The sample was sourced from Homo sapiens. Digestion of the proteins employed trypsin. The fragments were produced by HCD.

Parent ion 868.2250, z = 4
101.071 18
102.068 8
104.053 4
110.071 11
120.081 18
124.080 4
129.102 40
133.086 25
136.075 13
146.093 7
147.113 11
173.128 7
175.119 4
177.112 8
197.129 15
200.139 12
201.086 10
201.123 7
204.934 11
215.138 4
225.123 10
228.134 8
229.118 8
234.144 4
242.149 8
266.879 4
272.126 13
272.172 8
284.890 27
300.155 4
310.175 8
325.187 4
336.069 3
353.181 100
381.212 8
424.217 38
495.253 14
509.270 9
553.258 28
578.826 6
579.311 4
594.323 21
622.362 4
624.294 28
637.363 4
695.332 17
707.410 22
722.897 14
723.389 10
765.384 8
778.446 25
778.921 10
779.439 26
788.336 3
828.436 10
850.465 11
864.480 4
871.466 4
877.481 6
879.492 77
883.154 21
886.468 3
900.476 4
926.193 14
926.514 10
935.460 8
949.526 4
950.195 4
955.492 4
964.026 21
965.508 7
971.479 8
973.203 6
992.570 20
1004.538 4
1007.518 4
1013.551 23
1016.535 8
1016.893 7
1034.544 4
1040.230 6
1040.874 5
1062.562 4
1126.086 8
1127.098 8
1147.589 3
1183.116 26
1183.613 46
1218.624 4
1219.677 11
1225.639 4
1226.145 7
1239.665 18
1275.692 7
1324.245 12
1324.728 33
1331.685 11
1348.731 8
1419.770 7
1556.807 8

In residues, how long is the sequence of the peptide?
A total of 33 residues.

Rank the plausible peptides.
1) (pyro)-QLQAEAAKPPSLNIVEAAVHAENLITALVNAYK, 99%

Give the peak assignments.
b3 (353.181); y8 (879.492); b23 2+ isotope (1183.613); y1-H2O (129.102); b4 (424.217); b6 (624.294); b5 (553.258); b23 2+ (1183.116); y7 (778.446); y19 2+ (1013.551); y6 (707.410); y5 (594.323); y18 2+ (964.026); y25 3+ (883.154); y9 (992.570); imm(Q) (101.071); b24 2+ (1239.665); b7 (695.332); a2 (197.129); b14 2+ (722.897); y4 (495.253); imm(Y) (136.075); int(AEA) (272.126); y25 2+ (1324.245); int(AK) (200.139); b13 (1331.685); imm(H) (110.071); y1 (147.113); b2 (225.123); y14 2+ (778.921); int(AE) (201.086); b16-NH3 2+ (828.436); b10 2+ (509.270); y3 (381.212); y21 2+ (1127.098); int(LQ) (242.149); y12 (1348.731); y2 (310.175); int(LN) (228.134); b22 2+ (1126.086); int(VE) (229.118); y13 (1419.770); int(SL) (201.123); y24 2+ (1275.692); int(SL-CO) (173.128); y28 3+ (973.203); a3 (325.187); int(VEA) (300.155); y27 3+ (949.526); y18-NH3 2+ (955.492); y19-H2O 2+ (1004.538); int(IT) (215.138)

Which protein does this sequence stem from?
Ectopic P granules protein 5 homolog (EPG5, Q9HCE0), residues 1626 to 1658.

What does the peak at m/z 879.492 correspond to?
At m/z 879.492 the ion is y8, which denotes the last 8 residues (TALVNAYK), charge 1+.